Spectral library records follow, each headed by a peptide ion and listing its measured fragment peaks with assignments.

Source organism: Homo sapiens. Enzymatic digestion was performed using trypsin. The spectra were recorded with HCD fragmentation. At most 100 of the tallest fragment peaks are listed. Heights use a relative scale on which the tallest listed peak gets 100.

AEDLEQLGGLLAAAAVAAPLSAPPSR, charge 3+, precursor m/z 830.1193
moz 101.072 | int 7 | id Q immonium
moz 104.053 | int 4
moz 110.072 | int 7
moz 112.076 | int 14
moz 120.081 | int 23
moz 129.103 | int 5
moz 130.087 | int 6
moz 136.076 | int 8
moz 143.082 | int 5 | id internal AA
moz 143.118 | int 6 | id internal LG-CO
moz 147.113 | int 9
moz 169.097 | int 6 | id internal AP
moz 171.113 | int 7 | id internal LG
moz 173.093 | int 2 | id a2
moz 173.129 | int 2 | id internal LS-CO
moz 175.119 | int 7 | id y1
moz 183.149 | int 13 | id internal PL-CO
moz 185.092 | int 2 | id internal PS
moz 185.128 | int 4 | id internal LA
moz 186.088 | int 2
moz 197.129 | int 4
moz 199.181 | int 4
moz 201.087 | int 9 | id b2
moz 201.124 | int 7 | id internal LS
moz 211.144 | int 9 | id internal PL
moz 214.119 | int 6 | id internal AAA
moz 227.102 | int 4
moz 228.135 | int 2 | id internal LGG
moz 229.119 | int 4 | id internal DL
moz 240.098 | int 2 | id internal EQ-H2O
moz 242.151 | int 8 | id internal QL
moz 243.134 | int 4 | id internal LE
moz 245.077 | int 2 | id internal ED
moz 258.108 | int 3 | id internal EQ
moz 260.197 | int 5
moz 280.167 | int 5 | id internal PLS-H2O
moz 285.157 | int 7 | id internal AAAA
moz 298.176 | int 2 | id internal PLS
moz 299.171 | int 3 | id internal QLG
moz 304.165 | int 2
moz 313.188 | int 2 | id internal AAAV
moz 316.114 | int 12 | id b3
moz 345.181 | int 2
moz 351.202 | int 4
moz 358.162 | int 2 | id internal EDL
moz 389.150 | int 5
moz 396.223 | int 4
moz 401.202 | int 4 | id a4
moz 407.265 | int 5
moz 410.202 | int 4
moz 412.735 | int 16 | id y8 2+
moz 425.691 | int 5
moz 429.197 | int 7 | id b4
moz 432.227 | int 2
moz 439.231 | int 9 | id y4-NH3
moz 440.220 | int 6
moz 456.257 | int 43 | id y4
moz 483.294 | int 4
moz 527.295 | int 10 | id y5
moz 535.325 | int 4
moz 554.331 | int 5
moz 558.235 | int 7 | id b5
moz 570.301 | int 11
moz 605.821 | int 27
moz 614.327 | int 20 | id y6
moz 625.367 | int 7
moz 635.804 | int 2
moz 641.340 | int 21
moz 676.859 | int 21
moz 686.298 | int 7 | id b6
moz 705.424 | int 4
moz 712.379 | int 12
moz 724.434 | int 4
moz 727.410 | int 4 | id y7
moz 765.353 | int 3
moz 799.381 | int 10 | id b7
moz 824.464 | int 100 | id y8
moz 827.460 | int 2
moz 833.480 | int 6
moz 868.381 | int 6
moz 895.503 | int 31 | id y9
moz 897.493 | int 5
moz 913.428 | int 5 | id b9
moz 962.535 | int 7
moz 966.539 | int 38 | id y10
moz 967.554 | int 19
moz 968.539 | int 6
moz 1026.515 | int 12 | id b10
moz 1050.521 | int 3
moz 1065.612 | int 12 | id y11
moz 1093.572 | int 7
moz 1114.513 | int 4
moz 1131.550 | int 7
moz 1136.630 | int 6 | id y12
moz 1139.594 | int 7 | id b11
moz 1207.664 | int 4
moz 1210.616 | int 5 | id b12
moz 1281.661 | int 2 | id b13
moz 1282.646 | int 4
moz 1424.725 | int 2
Conf.: firm

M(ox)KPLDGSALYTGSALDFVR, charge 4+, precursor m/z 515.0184
moz 101.071 | int 8
moz 102.055 | int 9
moz 110.072 | int 20
moz 115.087 | int 5
moz 120.081 | int 100 | id F immonium
moz 129.067 | int 5
moz 129.102 | int 18
moz 130.065 | int 4
moz 130.087 | int 8
moz 131.082 | int 4
moz 132.081 | int 4
moz 133.086 | int 5
moz 136.076 | int 84 | id Y immonium
moz 137.104 | int 9
moz 137.116 | int 23
moz 141.103 | int 8
moz 143.118 | int 10
moz 144.081 | int 7
moz 147.113 | int 13
moz 155.128 | int 18
moz 156.076 | int 5
moz 157.134 | int 12
moz 158.092 | int 4 | id y1-NH3
moz 159.077 | int 7
moz 159.092 | int 8
moz 166.087 | int 4
moz 171.113 | int 5
moz 173.129 | int 13
moz 175.119 | int 28 | id y1
moz 183.113 | int 10
moz 183.149 | int 5
moz 185.093 | int 4
moz 185.128 | int 16
moz 185.164 | int 11
moz 187.108 | int 5
moz 187.144 | int 19
moz 197.129 | int 6
moz 198.087 | int 4
moz 199.108 | int 5
moz 199.181 | int 19
moz 200.139 | int 7
moz 201.124 | int 68
moz 207.112 | int 6
moz 211.145 | int 6
moz 212.141 | int 4 | id b2-CH4SO
moz 213.160 | int 6
moz 215.139 | int 19
moz 219.149 | int 7
moz 225.123 | int 4
moz 227.102 | int 4
moz 227.176 | int 8
moz 228.098 | int 7
moz 228.134 | int 5
moz 229.118 | int 17
moz 233.165 | int 13
moz 235.107 | int 13
moz 237.122 | int 7
moz 243.133 | int 5
moz 249.160 | int 6
moz 254.150 | int 5
moz 257.161 | int 4 | id y2-NH3
moz 260.197 | int 5
moz 261.159 | int 5
moz 263.103 | int 7
moz 266.159 | int 5
moz 268.211 | int 4
moz 274.188 | int 6 | id y2
moz 276.135 | int 12 | id b2
moz 283.144 | int 19
moz 288.201 | int 5
moz 298.211 | int 9
moz 311.138 | int 4
moz 322.187 | int 7
moz 355.238 | int 5
moz 404.229 | int 4
moz 421.256 | int 21 | id y3
moz 426.280 | int 8
moz 529.281 | int 4
moz 536.282 | int 38 | id y4
moz 539.366 | int 13
moz 649.370 | int 21 | id y5
moz 652.446 | int 4
moz 655.358 | int 4
moz 665.359 | int 4
moz 670.416 | int 10
moz 718.369 | int 9
moz 720.405 | int 12 | id y6
moz 802.356 | int 5
moz 807.434 | int 6 | id y7
moz 816.392 | int 11 | id b8
moz 817.417 | int 4
moz 817.471 | int 5
moz 819.445 | int 7
moz 820.427 | int 4
moz 864.457 | int 11 | id y8
moz 866.448 | int 4
moz 918.450 | int 4
moz 920.503 | int 5
moz 929.478 | int 7 | id b9
moz 965.513 | int 5 | id y9
Conf.: firm

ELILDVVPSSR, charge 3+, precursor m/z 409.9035
moz 110.072 | int 5
moz 115.087 | int 1
moz 118.999 | int 5
moz 129.103 | int 2
moz 130.087 | int 1
moz 134.994 | int 2
moz 147.113 | int 1
moz 149.009 | int 2
moz 158.093 | int 1 | id y1-NH3
moz 160.043 | int 6
moz 171.149 | int 1
moz 175.119 | int 10 | id y1
moz 183.113 | int 2
moz 185.093 | int 1 | id internal PS
moz 199.181 | int 1 | id internal LI-CO
moz 202.119 | int 1
moz 207.012 | int 6
moz 215.103 | int 2 | id internal DV
moz 215.140 | int 5 | id a2
moz 223.622 | int 2 | id y4 2+
moz 225.124 | int 2 | id b2-H2O
moz 226.034 | int 19
moz 227.176 | int 1 | id internal LI
moz 229.119 | int 4 | id internal LD
moz 243.134 | int 7 | id b2
moz 262.152 | int 1 | id y2
moz 265.960 | int 1
moz 328.188 | int 1 | id internal LDV
moz 332.157 | int 1 | id y3-NH3
moz 338.208 | int 6 | id b3-H2O
moz 342.203 | int 12 | id internal ILD
moz 344.146 | int 1
moz 349.183 | int 9 | id y3
moz 356.218 | int 4 | id b3
moz 380.045 | int 1
moz 394.512 | int 1
moz 394.526 | int 1
moz 413.277 | int 2
moz 416.224 | int 1
moz 428.226 | int 8 | id y4-H2O
moz 429.209 | int 6 | id y4-NH3
moz 441.271 | int 1 | id internal ILDV
moz 446.236 | int 100 | id y4
moz 451.292 | int 2 | id b4-H2O
moz 455.287 | int 1 | id internal LILD
moz 457.230 | int 8
moz 471.246 | int 1
moz 542.320 | int 2
moz 545.305 | int 1 | id y5
moz 556.955 | int 1
moz 566.320 | int 7 | id b5-H2O
moz 570.314 | int 9
moz 584.331 | int 8 | id b5
moz 638.376 | int 1
moz 644.376 | int 1 | id y6
moz 655.405 | int 2 | id a6
moz 683.399 | int 2 | id b6
moz 724.227 | int 2
moz 1149.647 | int 1
moz 1178.701 | int 1
Conf.: firm

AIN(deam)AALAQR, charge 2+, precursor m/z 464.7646
moz 110.072 | int 3
moz 120.081 | int 9
moz 129.103 | int 6
moz 130.087 | int 2
moz 136.076 | int 1
moz 147.113 | int 3
moz 157.134 | int 66 | id a2
moz 158.093 | int 1 | id y1-NH3
moz 159.077 | int 5 | id internal N(deam)A-CO
moz 171.102 | int 2
moz 175.120 | int 7 | id y1
moz 185.129 | int 17 | id b2
moz 187.072 | int 3 | id internal N(deam)A
moz 199.181 | int 1
moz 204.135 | int 1
moz 211.144 | int 1
moz 217.107 | int 3
moz 231.159 | int 2
moz 233.165 | int 7
moz 256.166 | int 1 | id internal AAL
moz 257.125 | int 1
moz 258.109 | int 5 | id internal N(deam)AA
moz 261.159 | int 2
moz 286.152 | int 2 | id y2-NH3
moz 299.172 | int 2
moz 303.179 | int 3 | id y2
moz 335.612 | int 4
moz 344.616 | int 2
moz 357.188 | int 1 | id y3-NH3
moz 359.029 | int 2
moz 360.029 | int 3
moz 361.027 | int 16
moz 367.198 | int 2
moz 369.150 | int 1
moz 374.216 | int 11 | id y3
moz 378.156 | int 2
moz 391.678 | int 1
moz 392.150 | int 5
moz 400.686 | int 4
moz 401.160 | int 4
moz 417.241 | int 2
moz 429.094 | int 1
moz 429.244 | int 1 | id y8 2+
moz 431.089 | int 9
moz 447.120 | int 2
moz 447.196 | int 5
moz 447.691 | int 7
moz 448.187 | int 3
moz 456.202 | int 21
moz 456.294 | int 4
moz 487.300 | int 14 | id y4
moz 558.338 | int 27 | id y5
moz 582.292 | int 2
moz 625.364 | int 2
moz 629.375 | int 17 | id y6
moz 669.322 | int 13
moz 671.385 | int 3
moz 725.411 | int 1
moz 726.391 | int 3
moz 727.384 | int 6
moz 728.378 | int 1
moz 742.422 | int 7
moz 743.419 | int 19
moz 744.403 | int 100 | id y7
moz 753.293 | int 1
moz 783.304 | int 3
moz 798.366 | int 1
moz 801.312 | int 4
moz 816.391 | int 5
Conf.: firm

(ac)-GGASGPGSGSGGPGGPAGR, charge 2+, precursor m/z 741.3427
moz 120.804 | int 5
moz 133.838 | int 5
moz 157.061 | int 9 | id b2
moz 160.202 | int 6
moz 167.057 | int 9
moz 175.120 | int 10 | id y1
moz 200.103 | int 13 | id a3
moz 228.099 | int 40 | id b3
moz 232.142 | int 12 | id y2
moz 281.052 | int 18
moz 297.120 | int 14 | id b4-H2O
moz 299.063 | int 100
moz 299.137 | int 12 | id internal SGPG
moz 312.505 | int 8
moz 344.978 | int 10
moz 348.474 | int 9
moz 354.143 | int 16 | id b5-H2O
moz 356.460 | int 8
moz 359.030 | int 45
moz 399.194 | int 9
moz 400.229 | int 15 | id y4
moz 457.252 | int 15 | id y5
moz 501.229 | int 11
moz 546.766 | int 12 | id y14-H2O 2+
moz 555.771 | int 81 | id y14 2+
moz 611.330 | int 62 | id y7
moz 668.352 | int 33 | id y8
moz 725.371 | int 60 | id y9
moz 812.406 | int 21 | id y10
moz 869.429 | int 75 | id y11
moz 956.446 | int 26 | id y12
moz 1110.527 | int 46 | id y14
moz 1268.939 | int 14
Conf.: firm